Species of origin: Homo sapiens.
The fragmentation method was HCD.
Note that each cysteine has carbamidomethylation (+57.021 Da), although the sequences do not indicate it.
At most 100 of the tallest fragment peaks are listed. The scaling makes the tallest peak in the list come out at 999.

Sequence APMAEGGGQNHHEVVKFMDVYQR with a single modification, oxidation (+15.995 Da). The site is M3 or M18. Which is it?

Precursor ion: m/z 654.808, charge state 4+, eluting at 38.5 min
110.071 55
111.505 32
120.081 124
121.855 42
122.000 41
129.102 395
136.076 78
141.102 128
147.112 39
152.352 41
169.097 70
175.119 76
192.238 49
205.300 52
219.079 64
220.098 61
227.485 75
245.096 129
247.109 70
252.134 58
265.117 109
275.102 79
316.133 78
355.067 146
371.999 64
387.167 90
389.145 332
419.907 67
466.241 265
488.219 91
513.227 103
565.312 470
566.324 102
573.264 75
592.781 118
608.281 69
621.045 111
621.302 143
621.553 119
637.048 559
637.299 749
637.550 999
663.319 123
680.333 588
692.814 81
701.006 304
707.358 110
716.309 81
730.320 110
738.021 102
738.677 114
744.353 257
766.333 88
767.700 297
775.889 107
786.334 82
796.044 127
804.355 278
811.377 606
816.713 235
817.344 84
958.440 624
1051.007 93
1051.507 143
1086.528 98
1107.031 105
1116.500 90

The modified site is M3, giving APM[Oxidation]AEGGGQNHHEVVKFMDVYQR. With the modification on M3 there is a fit to y18+++ at 701.006, y6+ at 811.377 and y7+ at 958.440; with it on M18 there is not.

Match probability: 99%
Ions assigned: immonium H at 110.071, immonium F at 120.081, immonium Y at 136.076, a2+ at 141.102, b2+ at 169.097, y1+ at 175.119, int. M[Oxidation]A at 219.079, int. PM[Oxidation] at 245.096, b3-CH4SO+ at 252.134, b3+ at 316.133, b4+ at 387.167, y3+ at 466.241, y4+ at 565.312, y22++++ at 637.048, y22++++ 13C at 637.299, y22++++ 13C2 at 637.550, y5-NH3+ at 663.319, y5+ at 680.333, y18+++ at 701.006, y11++ at 707.358, b14++ at 716.309, y20+++ at 767.700, y12++ at 775.889, y6+ at 811.377, y21+++ at 816.713, y7+ at 958.440, y18++ at 1051.007, y18++ 13C at 1051.507, y8+ at 1086.528